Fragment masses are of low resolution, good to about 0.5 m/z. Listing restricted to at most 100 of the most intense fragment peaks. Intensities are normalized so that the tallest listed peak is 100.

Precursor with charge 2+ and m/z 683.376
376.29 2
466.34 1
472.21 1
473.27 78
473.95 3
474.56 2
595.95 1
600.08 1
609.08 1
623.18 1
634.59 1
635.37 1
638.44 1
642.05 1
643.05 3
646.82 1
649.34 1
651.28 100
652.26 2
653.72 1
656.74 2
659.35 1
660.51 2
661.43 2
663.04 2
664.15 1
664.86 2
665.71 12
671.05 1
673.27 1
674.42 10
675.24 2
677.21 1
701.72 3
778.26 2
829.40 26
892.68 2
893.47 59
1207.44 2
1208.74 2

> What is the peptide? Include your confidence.
[TMT6plex]-TSNM[Oxidation]VDPK[TMT6plex]
Probability: 0.95
Alternatives: none found

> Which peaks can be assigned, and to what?
473.27: y2 | 474.56: y6^2+ | 893.47: b6 | 651.28: a4 | 674.42: precursor-H2O^2+

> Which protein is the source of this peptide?
Uncharacterized protein YER079W (YER079W, P40052), residues 113 to 120.

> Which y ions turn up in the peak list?
y2 and y6.

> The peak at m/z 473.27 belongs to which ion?
The peak at m/z 473.27 is y2: the last 2 residues (PK), charge 1+.

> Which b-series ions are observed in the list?
b6.